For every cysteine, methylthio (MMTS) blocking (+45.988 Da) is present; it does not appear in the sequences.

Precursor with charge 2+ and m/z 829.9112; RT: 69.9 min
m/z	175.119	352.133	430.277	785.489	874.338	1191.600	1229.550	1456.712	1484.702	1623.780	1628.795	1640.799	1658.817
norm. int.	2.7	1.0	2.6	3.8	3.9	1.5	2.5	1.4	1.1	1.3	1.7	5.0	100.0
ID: GYMVGSAADLLEVGVR with a sodium ion in place of a proton (+21.982 Da) (unlocalised), probability 0.40
Explained peaks: 1658.82 is precursor | 874.34 is b9 | 785.49 is y7 | 175.12 is y1 | 430.28 is y4 | 1229.55 is b12 | 1191.60 is y12-NH3 | 1456.71 is a15 | 1484.70 is b15 | 352.13 is b3

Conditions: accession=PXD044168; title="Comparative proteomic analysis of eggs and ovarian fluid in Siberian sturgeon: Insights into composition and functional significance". Source organism: Acipenser baerii. Digestion of the proteins employed trypsin. The mass spectrometer was Orbitrap Exploris 480.